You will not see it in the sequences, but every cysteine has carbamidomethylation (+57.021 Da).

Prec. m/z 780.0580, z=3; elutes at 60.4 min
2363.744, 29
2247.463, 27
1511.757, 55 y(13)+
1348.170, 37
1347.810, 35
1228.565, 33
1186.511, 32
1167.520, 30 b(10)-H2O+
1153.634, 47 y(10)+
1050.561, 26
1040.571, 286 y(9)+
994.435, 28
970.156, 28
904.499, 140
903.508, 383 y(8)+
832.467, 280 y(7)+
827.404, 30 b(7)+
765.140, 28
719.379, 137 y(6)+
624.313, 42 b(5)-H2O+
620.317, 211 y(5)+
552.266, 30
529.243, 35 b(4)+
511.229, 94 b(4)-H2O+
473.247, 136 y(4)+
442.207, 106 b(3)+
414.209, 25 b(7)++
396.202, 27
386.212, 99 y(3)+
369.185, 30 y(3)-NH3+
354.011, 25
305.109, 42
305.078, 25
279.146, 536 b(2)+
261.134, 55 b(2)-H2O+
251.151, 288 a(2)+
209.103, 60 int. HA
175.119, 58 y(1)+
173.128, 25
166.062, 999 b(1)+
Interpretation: [Formyl]-HLYSLNANDEIHALVFSPNR
P(correct): 0.90
Modifications: formylation on the N-terminus
Explained intensity: 87%
Bonds covered: 14 of 19
Organism: Sordaria macrospora

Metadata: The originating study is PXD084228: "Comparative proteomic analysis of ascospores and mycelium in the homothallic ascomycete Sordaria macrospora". Biological source: Sordaria macrospora. Experimental condition: genotype: wild type; medium: SWG medium. The proteins underwent trypsin digestion. Tandem mass spectra were obtained on Q Exactive HF by means of HCD fragmentation.